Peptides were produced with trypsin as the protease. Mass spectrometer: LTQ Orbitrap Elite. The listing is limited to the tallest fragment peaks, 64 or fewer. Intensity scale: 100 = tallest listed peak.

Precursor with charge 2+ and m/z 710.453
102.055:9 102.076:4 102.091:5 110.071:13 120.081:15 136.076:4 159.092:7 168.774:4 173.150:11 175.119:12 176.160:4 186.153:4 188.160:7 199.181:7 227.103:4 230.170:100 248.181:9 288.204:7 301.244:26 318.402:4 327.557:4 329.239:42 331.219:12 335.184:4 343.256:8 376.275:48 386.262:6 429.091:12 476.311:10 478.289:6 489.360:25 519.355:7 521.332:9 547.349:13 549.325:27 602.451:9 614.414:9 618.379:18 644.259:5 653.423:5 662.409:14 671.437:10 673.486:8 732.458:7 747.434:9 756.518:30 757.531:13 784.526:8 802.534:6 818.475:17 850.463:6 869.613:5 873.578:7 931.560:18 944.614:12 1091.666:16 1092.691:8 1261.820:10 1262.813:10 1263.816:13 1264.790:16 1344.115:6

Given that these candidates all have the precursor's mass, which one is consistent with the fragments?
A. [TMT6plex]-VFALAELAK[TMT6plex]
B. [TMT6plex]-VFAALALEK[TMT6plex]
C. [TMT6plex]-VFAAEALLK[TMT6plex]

C - [TMT6plex]-VFAAEALLK[TMT6plex].

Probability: 99%
Fragment matches: E immonium at 102.06 | F immonium at 120.08 | tag ion at 230.17 | a1 at 301.24 | b1 at 329.24 | y1 at 376.28 | b2 at 476.31 | y2 at 489.36 | a3 at 519.36 | b3 at 547.35 | y3 at 602.45 | b4 at 618.38 | y4 at 673.49 | b5 at 747.43 | y5-18 at 784.53 | y5 at 802.53 | b6 at 818.48 | y6 at 873.58 | b7 at 931.56 | y7 at 944.61 | y8 at 1091.67